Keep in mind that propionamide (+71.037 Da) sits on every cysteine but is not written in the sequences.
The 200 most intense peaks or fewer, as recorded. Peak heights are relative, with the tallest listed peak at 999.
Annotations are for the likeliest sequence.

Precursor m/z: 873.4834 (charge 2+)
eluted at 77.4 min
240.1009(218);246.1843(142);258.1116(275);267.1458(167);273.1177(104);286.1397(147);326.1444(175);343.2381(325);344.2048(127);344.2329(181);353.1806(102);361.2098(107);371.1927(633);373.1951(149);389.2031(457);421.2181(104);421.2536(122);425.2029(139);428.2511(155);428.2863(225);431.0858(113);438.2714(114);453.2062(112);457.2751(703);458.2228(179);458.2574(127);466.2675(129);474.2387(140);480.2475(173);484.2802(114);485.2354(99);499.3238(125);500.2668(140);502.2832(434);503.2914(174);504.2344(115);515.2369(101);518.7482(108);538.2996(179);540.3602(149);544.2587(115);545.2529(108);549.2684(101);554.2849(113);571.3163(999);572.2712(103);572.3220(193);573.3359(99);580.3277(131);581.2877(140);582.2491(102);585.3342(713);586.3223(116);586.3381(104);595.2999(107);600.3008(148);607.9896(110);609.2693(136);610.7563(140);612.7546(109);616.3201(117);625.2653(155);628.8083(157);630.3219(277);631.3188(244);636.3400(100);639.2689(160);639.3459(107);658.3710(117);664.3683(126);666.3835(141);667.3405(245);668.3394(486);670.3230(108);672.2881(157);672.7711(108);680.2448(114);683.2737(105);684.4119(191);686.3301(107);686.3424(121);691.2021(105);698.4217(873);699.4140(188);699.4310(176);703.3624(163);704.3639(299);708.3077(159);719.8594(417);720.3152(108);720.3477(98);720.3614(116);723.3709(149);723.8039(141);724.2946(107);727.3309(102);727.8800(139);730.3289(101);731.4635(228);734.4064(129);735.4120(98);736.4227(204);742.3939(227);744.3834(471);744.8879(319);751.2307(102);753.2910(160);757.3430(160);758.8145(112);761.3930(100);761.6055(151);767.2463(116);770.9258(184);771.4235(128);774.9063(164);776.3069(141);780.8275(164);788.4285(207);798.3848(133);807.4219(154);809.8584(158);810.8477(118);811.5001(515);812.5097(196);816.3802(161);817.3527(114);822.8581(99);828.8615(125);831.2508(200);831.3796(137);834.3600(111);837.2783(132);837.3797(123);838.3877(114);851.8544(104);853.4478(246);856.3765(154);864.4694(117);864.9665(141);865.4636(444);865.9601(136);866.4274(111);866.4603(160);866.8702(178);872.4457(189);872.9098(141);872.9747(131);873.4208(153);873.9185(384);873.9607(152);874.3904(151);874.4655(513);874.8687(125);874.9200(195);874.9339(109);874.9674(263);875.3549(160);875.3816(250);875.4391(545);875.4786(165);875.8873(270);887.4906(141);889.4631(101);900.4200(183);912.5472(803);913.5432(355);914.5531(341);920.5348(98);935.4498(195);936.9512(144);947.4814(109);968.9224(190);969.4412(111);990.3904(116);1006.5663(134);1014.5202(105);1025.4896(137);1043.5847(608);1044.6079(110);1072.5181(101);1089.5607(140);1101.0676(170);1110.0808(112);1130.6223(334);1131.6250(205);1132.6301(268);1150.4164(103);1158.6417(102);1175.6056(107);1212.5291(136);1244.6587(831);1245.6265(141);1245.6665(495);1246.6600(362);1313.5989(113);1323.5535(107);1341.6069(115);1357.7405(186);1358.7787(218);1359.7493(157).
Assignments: y2 246.1843, y3 343.2381, y4 457.2751, y5 585.3342, y6 698.4217, y7 811.5001, y8 912.5472, y9 1043.5847, y10 1130.6223, y11 1244.6587, y12 1357.7405, b4 389.2031, b5 502.2832, b6 616.3201, b7 703.3624, b9 935.4498, y14-NH3++ 770.9258, b3-H2O 258.1116, b4-H2O 371.1927, b5-H2O 484.2802, b7-NH3 686.3301, b8-H2O 816.3802, a4 361.2098, precursor-H2O++ 864.4694, precursor-NH3++ 864.9665, internal SLLN 428.2511, b5 iso1 503.2914, y5 iso1 586.3381, y6 iso1 699.4310, y14-NH3++ iso1 771.4235, y7 iso1 812.5097, y8 iso1 913.5432, y8 iso2 914.5531, y10 iso1 1131.6250, y10 iso2 1132.6301, y11 iso1 1245.6665, y11 iso2 1246.6600
Rank 1: STSLLNSMTIIQNPVK
Match confidence: 99%
Mods: none
Chemical formula: C75H132N20O25S
Mass error: +7.4 ppm
Matched intensity: 32%
Bond coverage: 11 of 15
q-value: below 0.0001
Protein: Inositol hexakisphosphate and diphosphoinositol-pentakisphosphate kinase 1 (PPIP5K1, Q6PFW1)
Protein positions: 658-673
Organism: Homo sapiens
Measured neutral mass: 1744.952 Da
Residues the ladder does not order: S1-L4, V15-K16

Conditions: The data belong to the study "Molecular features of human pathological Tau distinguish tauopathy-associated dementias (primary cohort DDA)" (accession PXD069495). Biological source: Homo sapiens. Sample details: material: cerebral cortex; clinical group: chronic traumatic encephalopathy; extract: sarkosyl-insoluble fraction. Protease for the digest: trypsin. Tandem mass spectra were obtained on timsTOF Pro.